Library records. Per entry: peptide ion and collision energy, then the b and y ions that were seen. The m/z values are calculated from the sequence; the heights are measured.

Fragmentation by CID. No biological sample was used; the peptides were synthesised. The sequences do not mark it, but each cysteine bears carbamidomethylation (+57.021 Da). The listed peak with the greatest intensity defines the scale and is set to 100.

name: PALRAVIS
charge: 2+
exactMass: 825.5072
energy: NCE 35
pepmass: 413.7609
masses: [169.0972,219.1339,255.1634,282.1812,304.6976,318.2024,361.2396,389.2395,438.2823,509.3195,545.3406,608.3879,658.4246,721.4719,729.4617]
heights: [6,13,2,1,61,2,100,4,4,2,3,63,15,28,7]
assignment: ["b2","y2","b5++","b3","b6++","y3","b7++","y4","b4","b5","y5","b6","y6","b7","y7"]

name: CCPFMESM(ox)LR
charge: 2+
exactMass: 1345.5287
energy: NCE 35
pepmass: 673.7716
masses: [288.2030,321.0686,391.6804,418.1213,435.2384,513.7410,522.2704,565.1898,593.7563,651.3130,696.2302,782.3535,825.2728,912.3049,929.4219,1026.4747,1172.4243]
heights: [3,26,4,2,2,17,11,5,4,16,5,10,7,1,4,100,3]
assignment: ["y2","b2","y6++","b3","y3","y8++","y4","b4","y9++","y5","b5","y6","b6","b7","y7","y8","b9"]

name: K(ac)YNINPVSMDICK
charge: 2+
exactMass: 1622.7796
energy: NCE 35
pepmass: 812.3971
masses: [307.1435,334.1761,420.2275,448.2191,475.2277,535.2545,545.2735,561.3031,659.3290,666.2949,675.3461,727.3444,739.3444,753.3270,852.3954,871.4672,949.4482,958.4993,1063.4911,1089.5398,1176.5752,1204.5667,1290.6180,1317.6508,1453.6814,1477.6814]
heights: [7,12,5,20,4,16,1,31,2,10,39,4,2,33,2,16,100,4,76,10,14,4,33,6,2,5]
assignment: ["y2","b2","y3","b3","y8++","y4","b9++","b4","b11++","y5","b5","y12++","b12++","y6","y7","b7","y8","b8","y9","b9","y10","b10","y11","b11","y12","b12"]

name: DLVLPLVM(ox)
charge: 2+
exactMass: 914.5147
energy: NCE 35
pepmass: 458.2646
masses: [166.0532,229.1183,265.1216,328.1867,378.2057,441.2708,475.2585,538.3235,588.3425,687.4109,750.4760,800.4950]
heights: [11,16,4,23,5,100,90,3,29,30,24,2]
assignment: ["y1","b2","y2","b3","y3","b4","y4","b5","y5","y6","b7","y7"]

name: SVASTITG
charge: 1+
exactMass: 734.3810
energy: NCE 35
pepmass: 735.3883
masses: [258.1448,391.2187,446.2245,478.2508,549.2878,559.3086,660.3563]
heights: [2,4,9,9,12,100,54]
assignment: ["b3","y4","b5","y5","y6","b6","b7"]

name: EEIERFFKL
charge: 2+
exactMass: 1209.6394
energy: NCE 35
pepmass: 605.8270
masses: [259.0925,260.1969,355.7210,407.2653,476.7844,540.2797,541.3057,554.3337,657.3203,710.4348,804.3887,839.4774,951.4570,952.5615,1079.5520]
heights: [17,25,4,8,46,67,21,8,12,25,25,25,100,58,8]
assignment: ["b2","y2","y5++","y3","y7++","b8++","y8++","y4","b5","y5","b6","y6","b7","y7","b8"]

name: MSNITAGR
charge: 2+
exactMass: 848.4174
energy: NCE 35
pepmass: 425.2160
masses: [175.1190,219.0798,232.1404,303.1775,316.1797,333.1227,359.6957,404.2252,446.2068,517.3093,547.2545,631.3522,718.3842]
heights: [48,14,5,57,5,33,14,100,29,19,14,43,24]
assignment: ["y1","b2","y2","y3","y6++","b3","y7++","y4","b4","y5","b5","y6","y7"]

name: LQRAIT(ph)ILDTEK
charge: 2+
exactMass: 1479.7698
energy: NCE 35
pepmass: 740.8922
masses: [242.1499,276.1554,359.7027,377.2031,382.1967,398.2510,438.7388,469.2881,492.2300,495.2808,542.2703,552.7943,582.3722,603.3181,605.3141,620.3209,667.8394,684.3502,718.3981,763.3862,876.4703,899.4122,989.5543,1012.4962,1083.5333,1104.5813,1205.6289,1334.6715]
heights: [2,9,7,73,3,21,3,9,42,5,4,6,55,4,59,22,20,7,100,5,15,15,31,5,6,51,5,26]
assignment: ["b2","y2","y6++","y3","b6++","b3","b7++","b4","y4","b8++","y9++","b9++","b5","b10++","y5","y10++","b11++","y11++","y6","b6","b7","y7","b8","y8","y9","b9","b10","b11"]

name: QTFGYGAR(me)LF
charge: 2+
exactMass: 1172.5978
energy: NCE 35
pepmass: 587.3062
masses: [230.1135,279.1703,370.7081,377.1819,399.2189,434.2034,448.2247,449.2871,472.7531,504.7667,520.3242,523.2769,577.3456,597.2667,654.2882,725.3253,740.4090,797.4304,895.4421,944.4988,1008.5261,1045.5465]
heights: [3,10,2,10,3,6,2,15,13,26,13,3,100,2,2,1,24,46,6,15,1,1]
assignment: ["b2","y2","y6++","b3","y7++","b4","b8++","y3","y8++","b9++","y4","y9++","y5","b5","b6","b7","y6","y7","b8","y8","b9","y9"]

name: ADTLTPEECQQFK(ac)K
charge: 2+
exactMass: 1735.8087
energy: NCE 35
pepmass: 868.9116
masses: [288.1190,317.2183,401.2031,464.2867,502.2508,592.3453,618.2899,668.8137,720.4039,725.3558,728.3461,775.8796,795.8589,833.3931,857.3887,880.4346,1009.4772,1017.4194,1138.5198,1145.4779,1235.5725,1273.5365,1336.6202,1420.6050,1590.7104]
heights: [3,3,3,6,20,3,17,17,2,3,2,7,2,3,2,4,5,2,2,2,100,4,15,3,5]
assignment: ["b3","y2","b4","y3","b5","y4","y9++","y10++","y5","y11++","b7","y12++","b13++","y13++","b8","y6","y7","b9","y8","b10","y9","b11","y10","b12","b13"]

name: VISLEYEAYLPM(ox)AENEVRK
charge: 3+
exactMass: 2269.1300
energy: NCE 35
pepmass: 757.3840
masses: [300.1918,542.3184,545.2715,601.8135,683.3452,718.8638,783.3851,864.9167,929.4380,985.9800,1029.4961,1086.0381]
heights: [1,2,3,3,7,8,8,26,22,9,100,2]
assignment: ["b3","b5","y9++","y10++","y11++","y12++","y13++","y14++","y15++","y16++","y17++","y18++"]